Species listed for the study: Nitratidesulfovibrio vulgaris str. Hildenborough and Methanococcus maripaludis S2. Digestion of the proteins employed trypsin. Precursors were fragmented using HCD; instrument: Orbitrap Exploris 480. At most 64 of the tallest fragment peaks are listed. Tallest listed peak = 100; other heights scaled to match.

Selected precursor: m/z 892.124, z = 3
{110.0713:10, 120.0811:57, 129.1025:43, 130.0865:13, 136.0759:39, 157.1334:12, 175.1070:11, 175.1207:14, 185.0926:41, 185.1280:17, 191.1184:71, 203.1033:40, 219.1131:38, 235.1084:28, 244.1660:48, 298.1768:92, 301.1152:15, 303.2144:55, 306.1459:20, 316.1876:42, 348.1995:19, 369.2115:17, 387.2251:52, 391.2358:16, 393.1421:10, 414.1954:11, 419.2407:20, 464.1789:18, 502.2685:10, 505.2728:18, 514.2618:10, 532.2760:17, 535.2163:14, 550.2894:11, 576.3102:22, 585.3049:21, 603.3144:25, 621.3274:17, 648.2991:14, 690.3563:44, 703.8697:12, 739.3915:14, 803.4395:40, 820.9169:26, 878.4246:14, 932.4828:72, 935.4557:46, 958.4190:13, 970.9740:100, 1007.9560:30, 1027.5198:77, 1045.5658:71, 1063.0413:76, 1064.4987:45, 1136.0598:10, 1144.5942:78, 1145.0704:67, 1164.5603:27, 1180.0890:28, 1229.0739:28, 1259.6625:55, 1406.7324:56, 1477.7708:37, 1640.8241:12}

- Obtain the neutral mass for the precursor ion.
  Evaluating 3 × (m/z − 1.00728) gives 2673.350 Da.

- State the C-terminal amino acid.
  It is arginine (R).

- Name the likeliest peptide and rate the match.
  TTLAYAIANDYAFDVIELNASDKR
ID confidence: 99%

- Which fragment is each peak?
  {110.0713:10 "?", 120.0811:57 "immonium F", 129.1025:43 "?", 130.0865:13 "?", 136.0759:39 "immonium Y", 157.1334:12 "int. LA-CO", 175.1070:11 "a2+", 175.1207:14 "y1+", 185.0926:41 "b2-H2O+", 185.1280:17 "int. LA", 191.1184:71 "int. AF-CO", 203.1033:40 "b2+", 219.1131:38 "int. AF", 235.1084:28 "int. AY", 244.1660:48 "?", 298.1768:92 "b3-H2O+", 301.1152:15 "int. AND", 303.2144:55 "y2+", 306.1459:20 "int. AYA", 316.1876:42 "b3+", 348.1995:19 "?", 369.2115:17 "b4-H2O+", 387.2251:52 "b4+", 391.2358:16 "?", 393.1421:10 "int. NDY", 414.1954:11 "?", 419.2407:20 "?", 464.1789:18 "int. ANDY", 502.2685:10 "?", 505.2728:18 "y4+", 514.2618:10 "?", 532.2760:17 "b5-H2O+", 535.2163:14 "?", 550.2894:11 "b5+", 576.3102:22 "y5+", 585.3049:21 "?", 603.3144:25 "b6-H2O+", 621.3274:17 "b6+", 648.2991:14 "?", 690.3563:44 "y6+", 703.8697:12 "y12++", 739.3915:14 "y13++", 803.4395:40 "y7+", 820.9169:26 "y14++", 878.4246:14 "?", 932.4828:72 "y8+", 935.4557:46 "y16++", 958.4190:13 "?", 970.9740:100 "y17++", 1007.9560:30 "?", 1027.5198:77 "y18++", 1045.5658:71 "y9+", 1063.0413:76 "y19++", 1064.4987:45 "?", 1136.0598:10 "y20-NH3++", 1144.5942:78 "?", 1145.0704:67 "?", 1164.5603:27 "?", 1180.0890:28 "y21++", 1229.0739:28 "?", 1259.6625:55 "y11+", 1406.7324:56 "y12+", 1477.7708:37 "y13+", 1640.8241:12 "y14+"}

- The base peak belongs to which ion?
  What appears at m/z 970.9740 is y17++, namely the last 17 residues (ANDYAFDVIELNASDKR), charge 2+.

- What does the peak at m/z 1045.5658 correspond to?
  The peak at m/z 1045.5658 belongs to y9+, i.e. the last 9 residues (IELNASDKR), charge 1+.

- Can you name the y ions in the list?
  y1, y2, y4, y5, y6, y7, y8, y9, y11, y12, y13, y14, y16, y17, y18, y19 and y21.